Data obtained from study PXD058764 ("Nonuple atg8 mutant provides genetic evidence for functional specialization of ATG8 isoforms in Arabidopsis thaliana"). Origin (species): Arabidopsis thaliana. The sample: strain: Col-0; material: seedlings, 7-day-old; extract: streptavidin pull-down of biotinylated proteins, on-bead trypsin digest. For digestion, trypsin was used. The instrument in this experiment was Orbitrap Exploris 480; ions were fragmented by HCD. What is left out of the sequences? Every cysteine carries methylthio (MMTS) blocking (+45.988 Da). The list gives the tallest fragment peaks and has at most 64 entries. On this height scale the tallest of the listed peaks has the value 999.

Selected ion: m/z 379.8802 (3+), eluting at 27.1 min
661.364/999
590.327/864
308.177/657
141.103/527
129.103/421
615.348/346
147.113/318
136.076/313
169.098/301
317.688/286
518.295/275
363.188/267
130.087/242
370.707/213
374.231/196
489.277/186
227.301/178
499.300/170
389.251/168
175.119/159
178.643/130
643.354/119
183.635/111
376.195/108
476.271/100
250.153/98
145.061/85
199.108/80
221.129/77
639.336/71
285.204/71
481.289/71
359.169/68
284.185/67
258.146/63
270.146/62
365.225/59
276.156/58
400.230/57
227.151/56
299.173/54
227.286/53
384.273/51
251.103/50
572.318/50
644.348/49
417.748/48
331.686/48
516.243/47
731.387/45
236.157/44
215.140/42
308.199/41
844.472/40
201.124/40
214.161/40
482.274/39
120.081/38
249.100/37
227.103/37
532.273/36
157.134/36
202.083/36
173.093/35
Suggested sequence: RKVDYLSEK
Est. probability: 0.70
Other possibilities: RKVDYISEK 0.25
I/L variants: identical fragment masses.
Precursor neutral mass: 1136.619 Da
Assignments (top candidate): y1-H2O 129.103, y1-NH3 130.087, immonium Y 136.076, y1 147.113, y3-H2O 2+ 173.093, b3-H2O 2+ 183.635, b4 2+ 250.153, y2-H2O 258.146, y2 276.156, b2 285.204, b5 2+ 331.686, y3 363.188, b3 384.273, y4 476.271, b4-H2O 481.289, b4-NH3 482.274, b4 499.300, y5 639.336, b5-H2O 644.348, b7-H2O 844.472